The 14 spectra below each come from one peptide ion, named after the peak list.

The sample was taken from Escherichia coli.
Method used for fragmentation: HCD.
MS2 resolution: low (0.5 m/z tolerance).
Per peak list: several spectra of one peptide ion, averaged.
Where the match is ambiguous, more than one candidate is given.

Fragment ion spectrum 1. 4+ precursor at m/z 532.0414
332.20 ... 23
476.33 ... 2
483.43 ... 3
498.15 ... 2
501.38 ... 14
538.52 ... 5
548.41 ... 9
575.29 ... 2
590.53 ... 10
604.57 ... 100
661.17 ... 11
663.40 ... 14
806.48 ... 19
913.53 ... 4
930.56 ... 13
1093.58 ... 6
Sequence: HWLHAATLYNIAAYPHL[+6.0201]K [good]
Calculated mass: 2124.1364 Da; Matched intensity: 76%; Taxon: Escherichia coli; Residues whose order the peaks leave open: H1-Y9, Y14-P15, H16-K18
Peaks accounted for:
332.20  y5++
483.43  y4-NH3+
538.52  b9-H2O++
575.29  b15+++
604.57  b10++
661.17  b11++
663.40  y5+
913.53  b8-NH3+
930.56  b8+ or b16++
1093.58  b9+

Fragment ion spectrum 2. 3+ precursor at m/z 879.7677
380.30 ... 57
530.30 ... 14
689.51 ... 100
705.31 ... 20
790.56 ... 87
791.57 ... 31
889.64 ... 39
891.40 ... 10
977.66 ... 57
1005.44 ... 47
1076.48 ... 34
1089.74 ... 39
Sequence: DAAYHFQGDADNDQLSVTPLVGL[+6.0201]GK [good]
Calculated mass: 2636.2814 Da; Matched intensity: 88%; Taxon: Escherichia coli; Residues whose order the peaks leave open: D1-F6, Q7-D9, D11-Q14, L15-S16, P19-V21, G22-K25
Peaks accounted for:
380.30  y4+
530.30  a5+
689.51  y7+
705.31  b6+
790.56  y8+
791.57  y8+ isotope
889.64  y9+
1005.44  b9+
1076.48  b10+
1089.74  y11+

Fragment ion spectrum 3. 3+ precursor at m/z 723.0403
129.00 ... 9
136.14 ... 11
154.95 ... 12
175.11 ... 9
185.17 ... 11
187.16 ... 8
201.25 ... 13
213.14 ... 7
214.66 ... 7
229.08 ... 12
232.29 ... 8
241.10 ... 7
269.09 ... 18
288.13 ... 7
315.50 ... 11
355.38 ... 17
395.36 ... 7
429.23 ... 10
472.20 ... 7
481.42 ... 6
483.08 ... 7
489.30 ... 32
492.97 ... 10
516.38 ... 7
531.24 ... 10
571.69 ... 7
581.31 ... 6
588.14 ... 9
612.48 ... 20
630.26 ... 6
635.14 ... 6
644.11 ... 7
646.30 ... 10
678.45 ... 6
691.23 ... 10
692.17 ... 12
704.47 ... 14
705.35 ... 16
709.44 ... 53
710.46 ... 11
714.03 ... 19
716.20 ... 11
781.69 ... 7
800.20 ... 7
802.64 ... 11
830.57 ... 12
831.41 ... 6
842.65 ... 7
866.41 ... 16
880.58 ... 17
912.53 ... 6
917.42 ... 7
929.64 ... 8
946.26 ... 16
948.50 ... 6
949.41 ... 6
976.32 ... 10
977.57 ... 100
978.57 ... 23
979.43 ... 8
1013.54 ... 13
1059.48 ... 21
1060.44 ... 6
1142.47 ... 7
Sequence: LDAEGETM[+15.9949]LTIPGNPPNLLR [firm]
Calculated mass: 2166.0991 Da; Matched intensity: 47%; Taxon: Escherichia coli; Residues whose order the peaks leave open: L1-D2, A3-E4, G5-T7, M8-L9, T10-I11, G13-N14, P16-L18
Peaks accounted for:
175.11  y1+
201.25  y3++ or a2+
229.08  b2+
288.13  y2+
355.38  y6++
429.23  b4+
489.30  y9++
612.48  y5+
709.44  y6+
710.46  y6+ isotope
716.20  b7+
880.58  y8+
948.50  a9+
976.32  b9+
977.57  y9+
978.57  y9+ isotope
1059.48  b10-H2O+
1060.44  b10-H2O+ isotope

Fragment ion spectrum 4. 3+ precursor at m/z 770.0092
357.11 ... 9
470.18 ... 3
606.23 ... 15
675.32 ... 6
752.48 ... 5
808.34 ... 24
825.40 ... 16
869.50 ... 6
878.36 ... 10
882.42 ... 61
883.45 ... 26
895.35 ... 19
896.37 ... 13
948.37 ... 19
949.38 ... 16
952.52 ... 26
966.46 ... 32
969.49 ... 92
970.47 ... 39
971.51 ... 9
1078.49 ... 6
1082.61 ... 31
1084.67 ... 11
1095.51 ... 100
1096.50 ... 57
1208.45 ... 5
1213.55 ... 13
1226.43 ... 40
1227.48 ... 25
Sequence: AHFSYSDSAEMLSGNSDL[+6.0201]NEK [good]
Calculated mass: 2307.0057 Da; Matched intensity: 91%; Taxon: Escherichia coli; Residues whose order the peaks leave open: A1-Y5, S6-S8, N15-K21
Peaks accounted for:
606.23  b5+
675.32  b6-H2O+
808.34  b7+ or y15++
825.40  y7+
878.36  b8-NH3+
882.42  y8+
883.45  y8+ isotope
895.35  b8+
896.37  b8+ isotope
948.37  b9-H2O+
952.52  y9-NH3+
966.46  b9+
969.49  y9+
970.47  y9+ isotope
1082.61  y10+
1095.51  b10+
1096.50  b10+ isotope
1208.45  b11-H2O+
1213.55  y11+
1226.43  b11+
1227.48  b11+ isotope

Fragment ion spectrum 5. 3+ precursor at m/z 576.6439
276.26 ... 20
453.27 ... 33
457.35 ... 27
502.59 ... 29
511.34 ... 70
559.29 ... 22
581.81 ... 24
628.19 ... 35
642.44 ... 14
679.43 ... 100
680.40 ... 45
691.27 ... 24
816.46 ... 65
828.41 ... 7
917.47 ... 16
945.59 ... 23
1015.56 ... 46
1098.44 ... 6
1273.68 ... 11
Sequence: Q[-17.0265]L[+6.0201]KPQEAQHLLDYR [good]
Calculated mass: 1726.9098 Da; Matched intensity: 51%; Taxon: Escherichia coli; Residues whose order the peaks leave open: Q1-E6, A7-Q8, D12-R14
Peaks accounted for:
453.27  y3+
581.81  b10++
679.43  y5+
680.40  y5+ isotope
816.46  y6+
1015.56  y8+

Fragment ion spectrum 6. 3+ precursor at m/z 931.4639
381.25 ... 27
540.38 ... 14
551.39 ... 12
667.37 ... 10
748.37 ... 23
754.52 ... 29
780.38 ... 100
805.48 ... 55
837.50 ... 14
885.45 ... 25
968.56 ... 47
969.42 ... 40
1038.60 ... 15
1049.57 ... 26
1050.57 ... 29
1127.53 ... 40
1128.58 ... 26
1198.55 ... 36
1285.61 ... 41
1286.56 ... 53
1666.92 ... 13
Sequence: QLEDAGASIIEPLAVSTEYGMSLQNR [good]
Calculated mass: 2791.3698 Da; Matched intensity: 51%; Taxon: Escherichia coli; Residues whose order the peaks leave open: Q1-I9, I10-E11, P12-V15, T17-E18, M21-R26
Peaks accounted for:
540.38  b5-NH3+ or y9-H2O++
667.37  b7-H2O+
748.37  y6+
754.52  b15++
805.48  y7+
885.45  b9+
968.56  y8+
1127.53  b11+
1128.58  b11+ isotope
1198.55  y10+
1285.61  y11+

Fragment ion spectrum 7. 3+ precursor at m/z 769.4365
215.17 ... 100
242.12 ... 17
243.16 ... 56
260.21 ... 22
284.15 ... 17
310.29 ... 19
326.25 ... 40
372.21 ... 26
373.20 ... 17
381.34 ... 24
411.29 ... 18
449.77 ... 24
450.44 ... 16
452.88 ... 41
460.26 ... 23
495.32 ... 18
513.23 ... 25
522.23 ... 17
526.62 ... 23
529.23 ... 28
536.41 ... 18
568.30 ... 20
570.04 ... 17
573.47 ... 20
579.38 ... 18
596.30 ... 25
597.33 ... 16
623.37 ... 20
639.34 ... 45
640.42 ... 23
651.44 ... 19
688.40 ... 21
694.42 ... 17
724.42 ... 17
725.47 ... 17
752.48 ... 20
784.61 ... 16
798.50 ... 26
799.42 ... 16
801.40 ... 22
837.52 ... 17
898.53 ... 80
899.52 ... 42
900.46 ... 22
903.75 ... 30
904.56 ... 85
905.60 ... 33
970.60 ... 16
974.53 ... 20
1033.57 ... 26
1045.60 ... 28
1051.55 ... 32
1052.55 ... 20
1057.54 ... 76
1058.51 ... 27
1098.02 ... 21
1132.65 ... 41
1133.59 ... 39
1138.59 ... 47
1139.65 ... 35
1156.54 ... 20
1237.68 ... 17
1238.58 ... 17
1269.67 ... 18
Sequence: ITL[+6.0201]KPGETQTVSFPIDIEALK [firm]
Calculated mass: 2305.2876 Da; Matched intensity: 26%; Taxon: Escherichia coli; Residues whose order the peaks leave open: I1-T2, L3-Q9, T10-V11, E18-A19, L20-K21
Peaks accounted for:
215.17  b2+
242.12  y2-H2O+
260.21  y2+
449.77  y8++
460.26  y4+
573.47  y5+
688.40  y6+
801.40  y7+
898.53  y8+
899.52  y8+ isotope
974.53  b9+
1045.60  y9+
1132.65  y10+

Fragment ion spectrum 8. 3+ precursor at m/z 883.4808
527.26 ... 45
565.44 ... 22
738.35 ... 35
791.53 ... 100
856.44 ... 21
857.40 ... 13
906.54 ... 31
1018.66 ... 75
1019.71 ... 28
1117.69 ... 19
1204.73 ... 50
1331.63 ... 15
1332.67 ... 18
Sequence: LFSVPNPGAADDFLSVINPESL[+6.0201]VIK [good]
Calculated mass: 2647.4204 Da; Matched intensity: 73%; Taxon: Escherichia coli; Residues whose order the peaks leave open: L1-F13, I17-N18, P19-E20, S21-K25
Peaks accounted for:
565.44  y5+
738.35  b7-NH3+
791.53  y7+
1018.66  y9+
1019.71  y9+ isotope
1117.69  y10+
1204.73  y11+
1331.63  b13+

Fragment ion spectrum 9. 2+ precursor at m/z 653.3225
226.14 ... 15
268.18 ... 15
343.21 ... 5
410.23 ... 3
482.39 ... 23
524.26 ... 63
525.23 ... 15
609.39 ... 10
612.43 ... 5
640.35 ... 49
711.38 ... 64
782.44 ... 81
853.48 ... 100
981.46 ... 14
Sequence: Q[-17.0265]AAAQAAAGDSL[+6.0201]DK [good]
Calculated mass: 1304.6304 Da; Matched intensity: 92%; Taxon: Escherichia coli; Residues whose order the peaks leave open: Q1-A4, G9-K14
Peaks accounted for:
226.14  a3+
482.39  y10-H2O++
524.26  b6+
525.23  b6+ isotope
640.35  y6+
711.38  y7+
782.44  y8+
853.48  y9+
981.46  y10+

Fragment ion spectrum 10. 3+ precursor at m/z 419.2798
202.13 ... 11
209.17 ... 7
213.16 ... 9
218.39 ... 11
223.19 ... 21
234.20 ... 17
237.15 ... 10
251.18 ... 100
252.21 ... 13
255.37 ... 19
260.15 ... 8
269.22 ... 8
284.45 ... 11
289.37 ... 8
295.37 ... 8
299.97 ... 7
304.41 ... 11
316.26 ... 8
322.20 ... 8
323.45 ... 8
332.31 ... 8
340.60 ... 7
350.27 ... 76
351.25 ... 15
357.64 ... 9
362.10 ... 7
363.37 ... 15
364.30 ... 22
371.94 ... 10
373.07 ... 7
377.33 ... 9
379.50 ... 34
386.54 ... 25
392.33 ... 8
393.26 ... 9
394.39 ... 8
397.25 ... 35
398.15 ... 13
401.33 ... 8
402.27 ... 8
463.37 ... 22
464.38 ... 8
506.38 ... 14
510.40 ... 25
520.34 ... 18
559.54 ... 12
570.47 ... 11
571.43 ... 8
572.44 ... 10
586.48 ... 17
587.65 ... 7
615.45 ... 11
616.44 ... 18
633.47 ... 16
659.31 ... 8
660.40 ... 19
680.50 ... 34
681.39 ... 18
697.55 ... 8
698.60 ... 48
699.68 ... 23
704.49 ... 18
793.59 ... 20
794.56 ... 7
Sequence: LHVILGLLHLK [firm]
Calculated mass: 1254.8176 Da; Matched intensity: 40%; Taxon: Escherichia coli; Residues whose order the peaks leave open: L1-H2, L8-H9, L10-K11
Peaks accounted for:
223.19  a2+
251.18  b2+
260.15  y2+
350.27  b3+
351.25  b3+ isotope
397.25  y3+ or y7++
463.37  b4+
464.38  b4+ isotope
510.40  y4+
615.45  b6-H2O+
633.47  b6+
680.50  y6+
681.39  y6+ isotope
793.59  y7+
794.56  y7+ isotope

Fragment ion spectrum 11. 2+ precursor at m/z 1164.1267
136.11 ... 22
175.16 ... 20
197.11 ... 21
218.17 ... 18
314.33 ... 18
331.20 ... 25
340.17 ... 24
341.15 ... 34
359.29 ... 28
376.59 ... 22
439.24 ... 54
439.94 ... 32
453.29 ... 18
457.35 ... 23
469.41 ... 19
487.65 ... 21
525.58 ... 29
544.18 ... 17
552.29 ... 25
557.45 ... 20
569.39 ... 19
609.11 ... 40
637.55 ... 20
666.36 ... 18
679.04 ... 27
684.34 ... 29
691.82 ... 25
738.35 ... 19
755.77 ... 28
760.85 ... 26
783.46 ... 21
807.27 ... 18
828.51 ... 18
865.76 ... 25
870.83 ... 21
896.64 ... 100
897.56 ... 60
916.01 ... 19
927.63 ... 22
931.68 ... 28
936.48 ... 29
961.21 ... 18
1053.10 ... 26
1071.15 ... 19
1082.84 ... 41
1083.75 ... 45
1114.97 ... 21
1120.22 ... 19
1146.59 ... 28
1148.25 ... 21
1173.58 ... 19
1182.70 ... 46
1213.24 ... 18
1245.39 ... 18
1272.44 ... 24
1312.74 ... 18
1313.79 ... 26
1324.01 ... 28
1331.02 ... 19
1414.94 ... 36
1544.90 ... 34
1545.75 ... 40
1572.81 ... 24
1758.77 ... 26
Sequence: AGVGTALGGVMTMVGEPQNLIIAK [good]
Calculated mass: 2326.2389 Da; Matched intensity: 32%; Taxon: Escherichia coli; Residues whose order the peaks leave open: A1-A6, L7-G9, M11-T12, G15-E16, P17-N19, A23-K24
Peaks accounted for:
218.17  y2+
331.20  y3+
439.24  b6-H2O+
457.35  b6+
552.29  b7-H2O+
557.45  y5+
666.36  b9-H2O+
684.34  b9+
783.46  b10+
896.64  y8+
897.56  y8+ isotope
1082.84  y10+
1146.59  b13+
1312.74  y12+
1544.90  y14+
1545.75  y14+ isotope

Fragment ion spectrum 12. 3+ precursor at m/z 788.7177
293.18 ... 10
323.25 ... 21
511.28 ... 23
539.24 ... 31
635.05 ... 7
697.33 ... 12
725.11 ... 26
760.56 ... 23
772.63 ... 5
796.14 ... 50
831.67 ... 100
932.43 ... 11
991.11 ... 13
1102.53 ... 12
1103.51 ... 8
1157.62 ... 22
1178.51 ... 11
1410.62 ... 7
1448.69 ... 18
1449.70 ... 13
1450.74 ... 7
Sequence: LSANWMAAAGHPGEDAGL[+6.0201]YEAVK [good]
Calculated mass: 2363.1312 Da; Matched intensity: 61%; Taxon: Escherichia coli; Residues whose order the peaks leave open: L1-M6, G10-P12, G13-E14, D15-K23
Peaks accounted for:
697.33  b14++
725.11  y14++
760.56  y15++
796.14  y16++
831.67  y17++
1157.62  y11+
1448.69  y14+
1449.70  y14+ isotope

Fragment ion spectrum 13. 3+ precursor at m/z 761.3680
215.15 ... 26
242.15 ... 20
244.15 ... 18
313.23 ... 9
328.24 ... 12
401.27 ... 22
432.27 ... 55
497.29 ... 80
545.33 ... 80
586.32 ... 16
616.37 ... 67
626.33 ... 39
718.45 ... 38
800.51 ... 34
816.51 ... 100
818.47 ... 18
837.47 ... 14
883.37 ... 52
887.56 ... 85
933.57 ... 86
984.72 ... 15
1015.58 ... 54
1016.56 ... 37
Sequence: Q[-17.0265]EQQEQEAAELQAVTAIAEGR [good]
Calculated mass: 2281.0822 Da; Matched intensity: 69%; Taxon: Escherichia coli; Residues whose order the peaks leave open: Q1-Q4, Q6-E7, A8-L11, V14-T15, A18-R21
Peaks accounted for:
215.15  y2-NH3+
432.27  y4+
497.29  b4+
545.33  y5+
616.37  y6+
626.33  b5+
816.51  y8+
883.37  b7+
887.56  y9+
1015.58  y10+
1016.56  y10+ isotope

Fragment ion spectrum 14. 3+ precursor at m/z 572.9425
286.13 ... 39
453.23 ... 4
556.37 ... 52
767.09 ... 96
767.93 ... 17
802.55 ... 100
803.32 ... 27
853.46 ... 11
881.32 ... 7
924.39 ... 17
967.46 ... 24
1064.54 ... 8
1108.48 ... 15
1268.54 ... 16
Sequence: IANAEHNDGADIDDL[+6.0201]K [good]
Calculated mass: 1715.8058 Da; Matched intensity: 56%; Taxon: Escherichia coli; Residues whose order the peaks leave open: N3-N7, D8-D11, I12-K16
Peaks accounted for:
767.09  y14++
802.55  y15++
967.46  y9+
1064.54  y10-NH3+
1108.48  b11+